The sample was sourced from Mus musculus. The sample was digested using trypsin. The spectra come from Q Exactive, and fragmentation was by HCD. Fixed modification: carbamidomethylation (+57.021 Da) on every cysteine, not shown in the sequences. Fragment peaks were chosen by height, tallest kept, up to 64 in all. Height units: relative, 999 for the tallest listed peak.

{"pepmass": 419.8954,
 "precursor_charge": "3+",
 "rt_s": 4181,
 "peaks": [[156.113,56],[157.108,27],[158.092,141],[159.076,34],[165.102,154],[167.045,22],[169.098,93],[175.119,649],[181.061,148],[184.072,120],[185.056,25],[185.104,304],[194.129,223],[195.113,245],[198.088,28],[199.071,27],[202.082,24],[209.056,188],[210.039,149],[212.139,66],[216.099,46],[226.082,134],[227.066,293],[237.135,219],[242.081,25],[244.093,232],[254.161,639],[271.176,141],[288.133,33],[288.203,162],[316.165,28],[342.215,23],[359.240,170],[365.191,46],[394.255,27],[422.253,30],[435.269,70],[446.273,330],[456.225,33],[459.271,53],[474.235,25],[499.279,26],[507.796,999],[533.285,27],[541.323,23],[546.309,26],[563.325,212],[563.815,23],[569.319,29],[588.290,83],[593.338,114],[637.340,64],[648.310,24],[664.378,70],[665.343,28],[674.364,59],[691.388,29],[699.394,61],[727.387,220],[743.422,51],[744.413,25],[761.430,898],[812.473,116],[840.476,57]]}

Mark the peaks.
175.119 y1 +R | 288.203 y2 +I | 359.240 y3 +A | 446.273 y4 +S | 593.338 y5 +F | 664.378 y6 +A | 761.430 y7 +P | 459.271 y8(2+) +R | 507.796 y9(2+) +P | 244.093 b2 +DQ | 665.343 b6 | 157.108 y1-H2O | 158.092 y1-NH3 | 271.176 y2-NH3 | 342.215 y3-NH3 | 743.422 y7-H2O | 499.279 y9-NH3(2+) | 226.082 b2-H2O | 227.066 b2-NH3 | 648.310 b6-NH3 | 216.099 a2 | 637.340 a6 | 159.076 int. SA | 169.098 int. PA | 254.161 int. PR | 316.165 int. PAF | 422.253 int. PRPA | 474.235 int. PAFSA | 569.319 int. PRPAF

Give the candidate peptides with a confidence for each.
DQPRPAFSAIR, 99%

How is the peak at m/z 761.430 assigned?
The ion y7 gives the peak at m/z 761.430; it corresponds to the last 7 residues (PAFSAIR), charge 1+.

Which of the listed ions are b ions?
b2 and b6.